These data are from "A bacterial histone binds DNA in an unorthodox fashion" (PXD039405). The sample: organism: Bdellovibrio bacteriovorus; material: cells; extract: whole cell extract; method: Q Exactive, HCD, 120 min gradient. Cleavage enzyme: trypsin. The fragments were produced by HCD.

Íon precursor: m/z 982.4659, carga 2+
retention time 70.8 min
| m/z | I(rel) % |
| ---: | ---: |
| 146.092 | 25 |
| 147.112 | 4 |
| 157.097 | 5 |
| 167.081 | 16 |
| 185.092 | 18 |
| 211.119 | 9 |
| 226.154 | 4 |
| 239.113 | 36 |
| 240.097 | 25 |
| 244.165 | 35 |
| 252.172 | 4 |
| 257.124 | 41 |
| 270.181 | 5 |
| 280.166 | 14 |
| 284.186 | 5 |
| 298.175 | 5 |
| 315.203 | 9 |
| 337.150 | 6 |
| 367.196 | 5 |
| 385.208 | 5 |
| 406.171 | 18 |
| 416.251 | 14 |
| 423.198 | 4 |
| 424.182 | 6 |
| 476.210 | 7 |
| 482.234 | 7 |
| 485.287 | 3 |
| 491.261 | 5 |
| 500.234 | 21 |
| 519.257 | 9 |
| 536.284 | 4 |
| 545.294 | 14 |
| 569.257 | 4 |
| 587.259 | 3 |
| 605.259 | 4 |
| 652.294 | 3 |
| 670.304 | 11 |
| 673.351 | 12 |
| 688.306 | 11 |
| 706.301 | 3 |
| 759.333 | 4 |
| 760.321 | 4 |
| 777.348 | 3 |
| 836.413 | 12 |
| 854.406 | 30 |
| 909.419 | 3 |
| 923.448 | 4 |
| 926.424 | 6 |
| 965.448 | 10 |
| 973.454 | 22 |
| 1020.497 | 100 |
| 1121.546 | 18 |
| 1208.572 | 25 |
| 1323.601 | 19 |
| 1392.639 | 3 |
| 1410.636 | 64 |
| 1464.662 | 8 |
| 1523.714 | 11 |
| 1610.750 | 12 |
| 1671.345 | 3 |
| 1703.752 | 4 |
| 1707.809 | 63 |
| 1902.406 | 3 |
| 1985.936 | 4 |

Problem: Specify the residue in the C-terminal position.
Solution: That is lysine (K).

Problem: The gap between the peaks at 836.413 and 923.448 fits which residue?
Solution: The gap comes to 87.035. The residue that fits is serine (S), residue mass 87.032.

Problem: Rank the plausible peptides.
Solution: QQPSISDSTPSYQETAPK - 0.99

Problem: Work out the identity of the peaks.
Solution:
y(9): 1020.497
y(13): 1410.636
y(16): 1707.809
b(2): 257.124
b(2)-18: 239.113
y(2): 244.165
y(16)(2+): 854.406
b(2)-17: 240.097
y(11): 1208.572
precursor-18(2+): 973.454
internal PSISD: 500.234
y(12): 1323.601
internal PS: 185.092
y(10): 1121.546
internal PS-18: 167.081
y(4): 416.251
y(5): 545.294
y(7): 836.413
y(6): 673.351
y(15): 1610.750
y(14): 1523.714
y(3): 315.203
internal PSYQ: 476.210
b(4)-17: 424.182
b(3)-17: 337.150
b(9)-18: 926.424
internal PS-28: 157.097
internal PSIS: 385.208
y(3)-17: 298.175
b(4)-18: 423.198
y(8): 923.448
b(5)-18: 536.284
y(1): 147.112
y(2)-18: 226.154
internal PSYQE: 605.259
b(16)-17: 1703.752
internal PSYQET: 706.301
y(13)-18: 1392.639
y(17)-18(2+): 909.419